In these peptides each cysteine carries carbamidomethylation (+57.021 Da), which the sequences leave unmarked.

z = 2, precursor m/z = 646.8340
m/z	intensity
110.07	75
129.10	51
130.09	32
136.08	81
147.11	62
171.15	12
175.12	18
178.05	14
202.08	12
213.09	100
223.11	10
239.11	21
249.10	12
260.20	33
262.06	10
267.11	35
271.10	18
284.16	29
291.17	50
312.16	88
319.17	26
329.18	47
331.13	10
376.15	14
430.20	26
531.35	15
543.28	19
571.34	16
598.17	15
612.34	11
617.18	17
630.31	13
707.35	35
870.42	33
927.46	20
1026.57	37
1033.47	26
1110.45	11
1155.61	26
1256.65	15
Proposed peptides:
- HEGLK(fo)NYYLK (confidence 85%)
Theoretical neutral mass: 1291.6561 Da
Mass error: -2.0 ppm
Explained intensity: 47%
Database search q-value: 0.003
Neutral mass: 1291.653 Da
Fragment assignments:
immonium H: 110.07
y_1-H2O+: 129.10
y_1-NH3+: 130.09
immonium Y: 136.08
y_1+: 147.11
a_2+: 239.11
b_2-H2O+: 249.10
y_2+: 260.20
b_2+: 267.11
b_6+: 707.35
b_7+: 870.42
y_8+: 1026.57
b_8+: 1033.47
y_9+: 1155.61

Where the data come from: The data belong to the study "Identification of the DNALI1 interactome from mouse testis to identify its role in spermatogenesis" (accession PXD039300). Derived from Mus musculus. The sample: material: testis; genotype: wild type; treatment: anti-DNALI1 immunoprecipitation; extract: anti-DNALI1 immunoprecipitate; method: Orbitrap Fusion HCD DDA. For digestion, trypsin was used. The software merged each recognised isotope cluster into one peak at charge 1.